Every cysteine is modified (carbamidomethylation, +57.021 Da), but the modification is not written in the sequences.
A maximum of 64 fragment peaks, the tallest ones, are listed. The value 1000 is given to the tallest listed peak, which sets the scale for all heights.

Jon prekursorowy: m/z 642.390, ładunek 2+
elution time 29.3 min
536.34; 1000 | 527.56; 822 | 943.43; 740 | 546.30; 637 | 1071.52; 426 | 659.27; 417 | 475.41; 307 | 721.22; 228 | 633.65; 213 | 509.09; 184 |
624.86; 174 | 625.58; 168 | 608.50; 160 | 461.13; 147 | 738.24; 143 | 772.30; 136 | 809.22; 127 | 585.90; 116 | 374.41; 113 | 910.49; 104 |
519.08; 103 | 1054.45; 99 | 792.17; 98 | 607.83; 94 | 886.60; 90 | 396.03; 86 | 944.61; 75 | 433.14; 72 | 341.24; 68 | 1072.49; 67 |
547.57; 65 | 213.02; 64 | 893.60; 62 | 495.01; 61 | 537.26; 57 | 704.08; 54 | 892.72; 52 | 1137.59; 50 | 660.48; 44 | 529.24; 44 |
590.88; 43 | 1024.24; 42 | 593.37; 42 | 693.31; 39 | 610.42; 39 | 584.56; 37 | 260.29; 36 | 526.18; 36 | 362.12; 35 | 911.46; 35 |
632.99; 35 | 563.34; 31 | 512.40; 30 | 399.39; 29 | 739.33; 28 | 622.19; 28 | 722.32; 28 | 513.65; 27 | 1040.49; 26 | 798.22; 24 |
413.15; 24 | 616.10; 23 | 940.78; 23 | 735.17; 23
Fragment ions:
mz,ion
260.29,y2
374.41,y3
475.41,y4
546.30,y5
659.27,y6
772.30,y7
886.60,y8
943.43,y9
1071.52,y10
536.34,y10++
585.90,y11++
213.02,b2
341.24,b3
512.40,b5
738.24,b7
809.22,b8
910.49,b9
1137.59,b11
529.24,y5-NH3
1054.45,y10-NH3
721.22,b7-NH3
633.65,prec-H2O++
722.32,b7-NH3 isotope
739.33,b7 isotope
911.46,b9 isotope
944.61,y9 isotope
1072.49,y10 isotope
Top hit: LVQGNLIATNLK
Certainty: very high
PTMs: none
Molecular formula: C57H102N16O17
Calculated mass: 1282.7609 Da
Share of listed intensity explained: 64%
Cleavages seen: 11 of 11
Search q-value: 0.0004
Source protein: 6,7-dimethyl-8-ribityllumazine synthase (ribH, A0A136WC17)
Location: 3-14
Protein's organism: Anaerotignum neopropionicum
Measured neutral mass: 1282.765 Da
Residues the ladder does not order: none

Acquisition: Organisms in this study: Acetobacterium wieringae and Anaerotignum neopropionicum DSM 3847. The sample: strain: Acetobacterium wieringae strain JM + Anaerotignum neopropionicum DSM 3847; material: cell pellet; treatment: carbon monoxide with 20 mM acetate; medium: basal medium with 1 mM formate, 0.1 g/L yeast extract, 20 mM acetate, CO/N2/CO2 (50:30:20) headspace; time: day 15; extract: SDS lysate, in-gel trypsin digest; fraction: gel slice 2. The peptides come from proteins digested with trypsin. Mass spectrometer LTQ Orbitrap, fragmentation CID. Fragment masses are of low resolution, good to about 0.5 m/z.